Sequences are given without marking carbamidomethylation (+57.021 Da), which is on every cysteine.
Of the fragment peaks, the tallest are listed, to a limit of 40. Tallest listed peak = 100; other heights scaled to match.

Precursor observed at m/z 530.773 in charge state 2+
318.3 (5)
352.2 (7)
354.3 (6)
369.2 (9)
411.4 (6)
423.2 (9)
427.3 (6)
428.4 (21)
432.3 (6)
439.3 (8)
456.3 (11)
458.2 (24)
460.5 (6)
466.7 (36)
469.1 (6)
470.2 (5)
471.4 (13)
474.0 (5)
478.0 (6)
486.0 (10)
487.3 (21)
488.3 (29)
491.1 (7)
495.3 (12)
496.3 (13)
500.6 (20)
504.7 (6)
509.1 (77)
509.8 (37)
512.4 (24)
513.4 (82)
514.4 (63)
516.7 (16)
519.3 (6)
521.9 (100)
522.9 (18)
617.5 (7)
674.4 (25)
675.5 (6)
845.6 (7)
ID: no confident match
Precursor neutral mass: 1059.531 Da

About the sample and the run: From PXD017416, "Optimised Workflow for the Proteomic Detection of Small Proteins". The origin of the sample is Bacillus subtilis subsp. subtilis str. 168. Sample details: strain: 168 trp+; material: cells; extract: Lys-C digest; method: LTQ Orbitrap Elite, CID. Frag. method: CID. Fragment tolerance: 0.5 m/z.